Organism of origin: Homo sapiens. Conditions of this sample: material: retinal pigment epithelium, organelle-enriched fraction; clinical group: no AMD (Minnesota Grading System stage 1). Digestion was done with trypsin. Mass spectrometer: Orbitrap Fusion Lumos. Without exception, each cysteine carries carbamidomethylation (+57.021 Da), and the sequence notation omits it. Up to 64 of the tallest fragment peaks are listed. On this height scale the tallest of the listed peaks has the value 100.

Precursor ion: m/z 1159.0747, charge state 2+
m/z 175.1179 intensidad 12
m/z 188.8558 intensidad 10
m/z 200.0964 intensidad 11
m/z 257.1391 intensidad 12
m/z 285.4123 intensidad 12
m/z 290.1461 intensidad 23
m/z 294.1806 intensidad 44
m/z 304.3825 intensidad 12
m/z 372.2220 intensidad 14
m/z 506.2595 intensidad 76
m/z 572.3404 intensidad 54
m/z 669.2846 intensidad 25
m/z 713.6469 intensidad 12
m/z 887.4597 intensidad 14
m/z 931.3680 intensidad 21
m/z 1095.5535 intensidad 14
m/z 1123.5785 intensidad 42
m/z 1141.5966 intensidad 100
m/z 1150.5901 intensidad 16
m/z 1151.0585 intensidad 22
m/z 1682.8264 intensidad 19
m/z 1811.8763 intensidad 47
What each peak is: 294.1806 y_2, 506.2595 y_4, 887.4597 y_16^2+, 1150.5901 b_11, 1682.8264 b_16, 1811.8763 b_17
First choice: IAEDDGKPRPAFSNALEPDFK, 90%
Modifications: none | Precursor error: -1.6 ppm | Explained intensity: 35% | Organism: Homo sapiens